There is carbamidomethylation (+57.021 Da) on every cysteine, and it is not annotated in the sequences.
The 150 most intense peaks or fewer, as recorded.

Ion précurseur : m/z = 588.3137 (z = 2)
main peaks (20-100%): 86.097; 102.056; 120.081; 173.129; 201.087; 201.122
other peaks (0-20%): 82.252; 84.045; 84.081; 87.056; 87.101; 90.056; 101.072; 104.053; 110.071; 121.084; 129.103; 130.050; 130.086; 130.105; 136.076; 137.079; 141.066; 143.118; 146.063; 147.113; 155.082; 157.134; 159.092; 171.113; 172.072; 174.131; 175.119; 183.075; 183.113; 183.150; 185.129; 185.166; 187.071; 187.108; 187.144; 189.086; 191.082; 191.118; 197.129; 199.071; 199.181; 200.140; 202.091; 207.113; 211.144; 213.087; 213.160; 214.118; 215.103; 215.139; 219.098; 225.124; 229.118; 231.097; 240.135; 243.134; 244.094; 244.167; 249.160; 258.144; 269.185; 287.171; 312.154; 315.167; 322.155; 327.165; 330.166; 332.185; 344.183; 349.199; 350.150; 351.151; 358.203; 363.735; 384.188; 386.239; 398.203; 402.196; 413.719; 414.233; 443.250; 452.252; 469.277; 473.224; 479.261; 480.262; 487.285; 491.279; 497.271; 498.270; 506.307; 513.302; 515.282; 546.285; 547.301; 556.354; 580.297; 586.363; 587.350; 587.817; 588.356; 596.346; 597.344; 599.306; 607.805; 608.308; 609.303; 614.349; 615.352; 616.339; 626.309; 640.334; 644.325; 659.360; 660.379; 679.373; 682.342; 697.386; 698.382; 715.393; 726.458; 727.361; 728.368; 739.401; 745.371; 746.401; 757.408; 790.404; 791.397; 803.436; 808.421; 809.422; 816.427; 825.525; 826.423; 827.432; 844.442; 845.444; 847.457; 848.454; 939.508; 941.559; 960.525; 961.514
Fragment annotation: 90.056 y1, 219.098 y2, 332.185 y3, 201.122 b2, 258.144 b3, 402.196 b5, 515.282 b6, 614.349 b7, 715.393 b8, 844.442 b9, 201.087 y2-H2O, 183.113 b2-H2O, 240.135 b3-H2O, 327.165 b4-H2O, 384.188 b5-H2O, 497.271 b6-H2O, 596.346 b7-H2O, 697.386 b8-H2O, 826.423 b9-H2O, 939.508 b10-H2O, 173.129 a2, 487.285 a6, 143.118 int(GI-CO), 171.113 int(GI), 185.166 int(IV-CO), 213.087 int(TE-H2O), 213.160 int(IV), 215.139 int(EI-CO), 225.124 int(EI-H2O), 231.097 int(TE), 243.134 int(EI), 312.154 int(VTE-H2O), 315.167 int(GSGI), 330.166 int(VTE), 344.183 int(TEI), 443.250 int(IVTE), 473.224 int(TEIE), 84.045 immonium E-H2O, 86.097 immonium L/I, 102.056 immonium E, 87.101 immonium L/I iso1, 174.131 a2 iso1, 202.091 y2-H2O iso1, 498.270 b6-H2O iso1, 615.352 b7 iso1, 827.432 b9-H2O iso1, 845.444 b9 iso1
Rank 1: TVGSGIVTEIEA
Estimated probability: 0.99
Alternatives: none
Modifications: none | Elemental formula: C50H86N12O20 | Calculated monoisotopic mass: 1174.6081 Da | Precursor error: +4.0 ppm | Share of listed intensity explained: 60% | Bonds covered: 9 of 11 | Measured neutral mass: 1174.613 Da | Order not fixed by the main ion series: T1-V2, S4-G5

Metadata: enzyme=trypsin.